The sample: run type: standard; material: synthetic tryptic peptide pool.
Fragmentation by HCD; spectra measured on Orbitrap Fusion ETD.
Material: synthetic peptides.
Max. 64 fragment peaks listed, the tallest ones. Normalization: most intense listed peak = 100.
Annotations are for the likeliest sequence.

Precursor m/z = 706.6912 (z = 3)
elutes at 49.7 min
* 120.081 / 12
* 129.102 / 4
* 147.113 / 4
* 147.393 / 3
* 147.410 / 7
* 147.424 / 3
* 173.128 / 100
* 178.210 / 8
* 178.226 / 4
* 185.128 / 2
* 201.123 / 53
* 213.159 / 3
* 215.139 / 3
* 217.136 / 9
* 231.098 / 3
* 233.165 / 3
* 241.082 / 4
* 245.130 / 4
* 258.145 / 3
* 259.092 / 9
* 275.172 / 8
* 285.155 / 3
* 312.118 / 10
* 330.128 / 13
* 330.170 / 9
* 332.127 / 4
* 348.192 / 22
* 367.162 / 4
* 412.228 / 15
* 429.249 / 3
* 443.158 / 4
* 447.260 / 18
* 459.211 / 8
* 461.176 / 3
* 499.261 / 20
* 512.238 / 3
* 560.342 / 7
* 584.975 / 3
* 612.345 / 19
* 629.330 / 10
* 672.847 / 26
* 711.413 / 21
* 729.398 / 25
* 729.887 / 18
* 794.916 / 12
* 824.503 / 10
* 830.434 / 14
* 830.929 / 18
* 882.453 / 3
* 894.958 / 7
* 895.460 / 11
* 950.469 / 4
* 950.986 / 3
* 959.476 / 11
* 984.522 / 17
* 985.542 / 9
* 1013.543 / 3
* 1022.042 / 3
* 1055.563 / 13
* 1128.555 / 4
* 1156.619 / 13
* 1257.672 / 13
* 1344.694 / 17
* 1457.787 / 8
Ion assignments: 147.113: y1, 275.172: y2, 412.228: y3, 499.261: y4, 612.345: y5, 711.413: y6, 824.503: y7, 984.522: y8, 1055.563: y9, 1156.619: y10, 1257.672: y11, 629.330: y11(2+), 1344.694: y12, 672.847: y12(2+), 1457.787: y13, 729.398: y13(2+), 794.916: y14(2+), 830.434: y15(2+), 894.958: y16(2+), 959.476: y17(2+), 201.123: b2, 330.170: b3, 459.211: b4, 129.102: y1-18, 258.145: y2-17, 950.469: y17-18(2+), 950.986: y17-17(2+), 512.238: b5-18, 173.128: a2, 213.159: internal IV, 217.136: internal ML-28, 231.098: internal EE-28, 241.082: internal EE-18, 245.130: internal ML, 259.092: internal EE, 312.118: internal EEA-18, 330.128: internal EEA, 332.127: internal EAM, 461.176: internal EEAM, 830.929: y15(2+) iso1, 895.460: y16(2+) iso1, 985.542: y8 iso1
Peptide: SLEEAMLSTTAC(cam)IVLSHQK
Reliability: 99%
Elemental formula: C89H152N24O31S2
Monoisotopic mass: 2117.0497 Da
Error: +1.0 ppm
Intensity explained: 80%
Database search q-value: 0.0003
Measured neutral mass: 2117.052 Da
Residues the ladder does not order: S1-L2